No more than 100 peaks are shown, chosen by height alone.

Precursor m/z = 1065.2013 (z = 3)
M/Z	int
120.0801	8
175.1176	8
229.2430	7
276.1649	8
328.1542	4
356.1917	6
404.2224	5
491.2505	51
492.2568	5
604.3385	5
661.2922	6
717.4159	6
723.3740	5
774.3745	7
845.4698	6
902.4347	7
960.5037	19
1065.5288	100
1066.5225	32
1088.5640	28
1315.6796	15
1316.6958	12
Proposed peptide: NQLM[Oxidation]SALQGSEFSLAGEVNLQDQLISQTR, probability 99%
Mass error: +3.1 ppm
Matched intensity: 54%
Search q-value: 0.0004
Source protein: Periplasmic chaperone PpiD (VC_1918, Q9KQT0)
Protein's organism: Vibrio cholerae
Residues the ladder does not order: N1-L3, M4-A6, G9-V18, N19-L20
Identified fragments:
immonium F	120.08
y1	175.12
y2	276.16
b3	356.19
y3	404.22
y4	491.25
y4 M+1	492.26
y5	604.34
b6	661.29
y6	717.42
b7	774.37
y7	845.47
b8	902.43
y8	960.50
y9	1088.56
y11	1315.68

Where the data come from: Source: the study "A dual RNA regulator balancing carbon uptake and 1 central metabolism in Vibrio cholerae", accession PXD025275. The biological material was derived from Vibrio cholerae O1 biovar El Tor str. N16961. Cleaved with trypsin. Tandem mass spectra were obtained on Q Exactive Plus by means of HCD fragmentation.